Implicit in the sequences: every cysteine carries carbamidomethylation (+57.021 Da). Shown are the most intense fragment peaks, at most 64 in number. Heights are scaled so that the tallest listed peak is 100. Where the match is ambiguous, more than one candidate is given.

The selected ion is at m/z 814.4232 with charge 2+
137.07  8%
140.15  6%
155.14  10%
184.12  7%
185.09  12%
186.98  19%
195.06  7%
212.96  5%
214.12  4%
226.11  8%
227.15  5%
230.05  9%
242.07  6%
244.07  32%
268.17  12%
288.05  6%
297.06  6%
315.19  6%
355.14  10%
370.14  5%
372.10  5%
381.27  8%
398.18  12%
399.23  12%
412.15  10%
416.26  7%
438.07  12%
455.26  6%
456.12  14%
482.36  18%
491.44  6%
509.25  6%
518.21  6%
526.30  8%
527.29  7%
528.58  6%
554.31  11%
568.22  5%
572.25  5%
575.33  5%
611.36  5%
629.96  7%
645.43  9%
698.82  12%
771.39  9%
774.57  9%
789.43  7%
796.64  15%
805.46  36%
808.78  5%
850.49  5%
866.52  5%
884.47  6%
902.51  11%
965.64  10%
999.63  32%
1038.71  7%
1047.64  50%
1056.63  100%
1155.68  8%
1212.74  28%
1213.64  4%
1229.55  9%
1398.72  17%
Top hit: QTGEGVGPQEYTLLK[Label:13C(6)15N(2)]
How sure: 99%
Chemical formula: C65[13C]6H114N16[15N]2O25
Precursor mass error: -1.6 ppm
Backbone bonds with an ion: 12 of 14
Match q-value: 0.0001
Order not fixed by the main ion series: Q1-T2, G3-E4
Labelled peaks:
137.07  8% = y1-H2O
140.15  6% = ?
155.14  10% = y1
184.12  7% = ?
185.09  12% = ?
186.98  19% = ?
195.06  7% = ?
212.96  5% = b2-NH3
214.12  4% = ?
226.11  8% = ?
227.15  5% = ?
230.05  9% = b2
242.07  6% = ?
244.07  32% = ?
268.17  12% = y2
288.05  6% = ?
297.06  6% = ?
315.19  6% = ?
355.14  10% = ?
370.14  5% = ?
372.10  5% = ?
381.27  8% = y3
398.18  12% = b4-H2O
399.23  12% = ?
412.15  10% = ?
416.26  7% = b4
438.07  12% = ?
455.26  6% = b5-H2O
456.12  14% = b5-NH3
482.36  18% = y4
491.44  6% = y8-H2O++
509.25  6% = ?
518.21  6% = ?
526.30  8% = ?
527.29  7% = ?
528.58  6% = ?
554.31  11% = b6-H2O
568.22  5% = ?
572.25  5% = b6
575.33  5% = ?
611.36  5% = b7-H2O
629.96  7% = ?
645.43  9% = y5
698.82  12% = ?
771.39  9% = ?
774.57  9% = y6
789.43  7% = ?
796.64  15% = ?
805.46  36% = precursor-H2O++
808.78  5% = ?
850.49  5% = ?
866.52  5% = ?
884.47  6% = y7-H2O
902.51  11% = y7
965.64  10% = ?
999.63  32% = y8
1038.71  7% = y9-H2O
1047.64  50% = ?
1056.63  100% = y9
1155.68  8% = y10
1212.74  28% = y11
1213.64  4% = y11 13C
1229.55  9% = b12-H2O
1398.72  17% = y13

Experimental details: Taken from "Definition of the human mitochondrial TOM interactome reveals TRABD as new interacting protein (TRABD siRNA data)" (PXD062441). Taxonomy: Homo sapiens. Sample conditions: strain: HEK293 Flp-In T-REx; material: whole cell lysate; medium: SILAC DMEM high glucose with 10% dialyzed FBS; time: 72 h after siRNA transfection; silac mix: TRABD siRNA versus non-targeting siRNA. The digest was prepared with trypsin. MS instrument: Orbitrap Ascend | fragmentation: HCD. Fragment m/z values are accurate only to about 0.5.